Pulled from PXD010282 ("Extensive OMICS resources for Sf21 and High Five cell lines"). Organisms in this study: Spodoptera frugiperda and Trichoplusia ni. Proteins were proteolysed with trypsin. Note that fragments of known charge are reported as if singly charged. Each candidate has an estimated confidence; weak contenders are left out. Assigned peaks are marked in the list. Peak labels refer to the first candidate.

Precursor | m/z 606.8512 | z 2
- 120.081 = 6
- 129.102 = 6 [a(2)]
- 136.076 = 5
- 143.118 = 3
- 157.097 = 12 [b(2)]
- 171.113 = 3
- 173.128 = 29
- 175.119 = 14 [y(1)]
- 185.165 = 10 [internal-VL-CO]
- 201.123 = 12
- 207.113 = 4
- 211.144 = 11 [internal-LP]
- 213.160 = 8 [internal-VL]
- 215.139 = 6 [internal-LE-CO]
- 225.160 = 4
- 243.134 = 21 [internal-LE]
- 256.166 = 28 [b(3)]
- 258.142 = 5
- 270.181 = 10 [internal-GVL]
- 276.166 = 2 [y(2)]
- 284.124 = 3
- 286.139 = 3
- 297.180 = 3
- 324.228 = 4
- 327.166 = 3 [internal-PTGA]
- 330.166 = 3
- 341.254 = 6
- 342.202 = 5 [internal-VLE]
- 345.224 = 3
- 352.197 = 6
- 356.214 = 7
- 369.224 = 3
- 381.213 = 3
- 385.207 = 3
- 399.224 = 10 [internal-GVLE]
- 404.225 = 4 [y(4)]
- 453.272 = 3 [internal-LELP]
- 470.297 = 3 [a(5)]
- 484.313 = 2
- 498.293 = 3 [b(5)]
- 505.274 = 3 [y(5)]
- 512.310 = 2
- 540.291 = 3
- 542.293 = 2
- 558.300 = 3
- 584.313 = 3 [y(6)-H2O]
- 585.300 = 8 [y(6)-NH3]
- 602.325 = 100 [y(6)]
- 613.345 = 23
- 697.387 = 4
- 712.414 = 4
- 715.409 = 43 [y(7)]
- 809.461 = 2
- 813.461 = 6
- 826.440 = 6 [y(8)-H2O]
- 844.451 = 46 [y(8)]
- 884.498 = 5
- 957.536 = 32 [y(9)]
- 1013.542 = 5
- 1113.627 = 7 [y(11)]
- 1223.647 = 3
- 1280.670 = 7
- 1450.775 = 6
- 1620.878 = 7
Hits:
1. VGVLELPTGATR | 99%
Modified residues: none
Molecular formula: C53H93N15O17
Calculated monoisotopic mass: 1211.6874 Da
Error: +0.4 ppm
Bond coverage: 10 of 11
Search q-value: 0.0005
Order not shown by the fragments: G9-A10